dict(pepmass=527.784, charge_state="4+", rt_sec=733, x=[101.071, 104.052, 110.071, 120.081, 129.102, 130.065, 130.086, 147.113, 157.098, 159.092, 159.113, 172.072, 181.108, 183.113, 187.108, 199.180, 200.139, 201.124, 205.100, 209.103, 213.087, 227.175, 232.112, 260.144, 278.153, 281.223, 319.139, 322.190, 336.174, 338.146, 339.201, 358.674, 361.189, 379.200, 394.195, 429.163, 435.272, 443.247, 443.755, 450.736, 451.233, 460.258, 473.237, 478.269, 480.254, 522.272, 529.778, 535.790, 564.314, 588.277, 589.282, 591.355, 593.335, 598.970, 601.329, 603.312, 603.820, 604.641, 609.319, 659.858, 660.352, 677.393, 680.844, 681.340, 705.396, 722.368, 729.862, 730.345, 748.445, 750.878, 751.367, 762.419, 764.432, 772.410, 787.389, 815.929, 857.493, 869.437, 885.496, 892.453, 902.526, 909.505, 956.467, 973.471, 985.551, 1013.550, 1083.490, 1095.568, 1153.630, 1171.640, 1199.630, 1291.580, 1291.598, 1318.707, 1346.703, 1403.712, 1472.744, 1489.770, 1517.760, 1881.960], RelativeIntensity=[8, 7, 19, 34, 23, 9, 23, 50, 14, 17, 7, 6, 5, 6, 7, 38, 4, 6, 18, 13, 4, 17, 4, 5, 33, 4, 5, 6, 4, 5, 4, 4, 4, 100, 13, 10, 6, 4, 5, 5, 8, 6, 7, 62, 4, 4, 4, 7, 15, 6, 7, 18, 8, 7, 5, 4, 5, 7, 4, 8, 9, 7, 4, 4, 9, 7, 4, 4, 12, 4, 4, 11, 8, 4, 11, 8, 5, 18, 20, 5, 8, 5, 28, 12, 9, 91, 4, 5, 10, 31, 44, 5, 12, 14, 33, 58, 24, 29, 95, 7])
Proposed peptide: IIAHELAHQWFGNLVTMK - 99%
Modifications: none
Calculated mass: 2107.1037 Da
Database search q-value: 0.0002
Neutral mass: 2107.107 Da
Residues the ladder does not order: A3-H4
Assigned peaks:
m/z 147.113: y1
m/z 278.153: y2
m/z 379.200: y3
m/z 478.269: y4
m/z 591.355: y5
m/z 705.396: y6
m/z 762.419: y7
m/z 1095.568: y9
m/z 680.844: y11++
m/z 1881.960: y16
m/z 227.175: b2
m/z 435.272: b4
m/z 564.314: b5
m/z 677.393: b6
m/z 339.201: b6++
m/z 748.445: b7
m/z 885.496: b8
m/z 443.247: b8++
m/z 1013.550: b9
m/z 1199.630: b10
m/z 1346.703: b11
m/z 1403.712: b12
m/z 1517.760: b13
m/z 815.929: b14++
m/z 129.102: y1-H2O
m/z 130.086: y1-NH3
m/z 260.144: y2-H2O
m/z 361.189: y3-H2O
m/z 460.258: y4-H2O
m/z 892.453: y8-NH3
m/z 603.312: y10-H2O++
m/z 750.878: b13-NH3++
m/z 199.180: a2
m/z 857.493: a8
m/z 985.551: a9
m/z 1171.640: a10
m/z 1318.707: a11
m/z 1489.770: a13
m/z 172.072: int. GN
m/z 181.108: int. AH-CO
m/z 183.113: int. VT-H2O
m/z 201.124: int. VT
m/z 209.103: int. AH
m/z 319.139: int. FGN
m/z 322.190: int. IAH
m/z 338.146: int. AHE
m/z 101.071: imm Q
m/z 104.052: imm M
m/z 110.071: imm H
m/z 120.081: imm F
m/z 159.092: imm W
m/z 681.340: y11++ isotope

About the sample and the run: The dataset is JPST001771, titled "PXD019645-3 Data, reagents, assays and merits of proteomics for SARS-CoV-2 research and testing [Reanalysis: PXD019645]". Conditions of this sample: material: cells. Cleaved with trypsin. Run on Orbitrap Fusion Lumos.